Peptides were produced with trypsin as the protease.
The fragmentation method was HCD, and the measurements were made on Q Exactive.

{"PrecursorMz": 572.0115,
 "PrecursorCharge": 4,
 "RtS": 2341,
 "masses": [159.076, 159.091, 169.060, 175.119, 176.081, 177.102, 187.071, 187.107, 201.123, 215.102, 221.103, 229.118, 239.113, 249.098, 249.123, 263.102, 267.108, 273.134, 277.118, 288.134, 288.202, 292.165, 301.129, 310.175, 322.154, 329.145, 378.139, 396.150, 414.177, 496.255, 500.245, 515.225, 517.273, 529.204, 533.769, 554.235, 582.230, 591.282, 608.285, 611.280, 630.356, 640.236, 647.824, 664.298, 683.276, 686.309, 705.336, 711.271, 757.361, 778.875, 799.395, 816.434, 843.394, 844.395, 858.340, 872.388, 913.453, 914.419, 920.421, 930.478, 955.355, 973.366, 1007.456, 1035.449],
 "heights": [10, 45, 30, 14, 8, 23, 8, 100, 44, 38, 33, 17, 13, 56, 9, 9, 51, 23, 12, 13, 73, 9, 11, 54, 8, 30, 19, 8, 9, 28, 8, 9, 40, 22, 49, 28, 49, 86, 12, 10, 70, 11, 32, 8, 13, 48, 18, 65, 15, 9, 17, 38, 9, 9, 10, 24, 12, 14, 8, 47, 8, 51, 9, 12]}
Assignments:
  159.076 a(2)+
  159.091 imm. W
  169.060 b(2)-H2O+
  187.071 b(2)+
  292.165 y(2)-H2O+
  310.175 y(2)+
  378.139 int EHE-H2O
  396.150 int EHE
  414.177 int FEH
  496.255 y(3)+
  500.245 int LRDD
  529.204 int HEFD
  533.769 y(8)++
  582.230 b(5)-H2O+
  591.282 y(9)++
  608.285 y(14)+++
  611.280 y(4)+
  647.824 y(10)++
  705.336 y(11)++
  711.271 b(6)-H2O+
  778.875 y(12)++
  843.394 y(13)++
  858.340 b(7)-H2O+
  973.366 b(8)-H2O+
Rank 1: EGFEHEFDIDALRDDWYK
Confidence: 99%
Elemental formula: C104H141N25O34 | Theoretical neutral mass: 2284.0073 Da | Precursor error: +4.2 ppm | Explained intensity: 39% | Backbone bonds with an ion: 11 of 17 | Measured neutral mass: 2284.017 Da | Order taken from the database: E1-G2, F3-E4, A11-D14, Y17-K18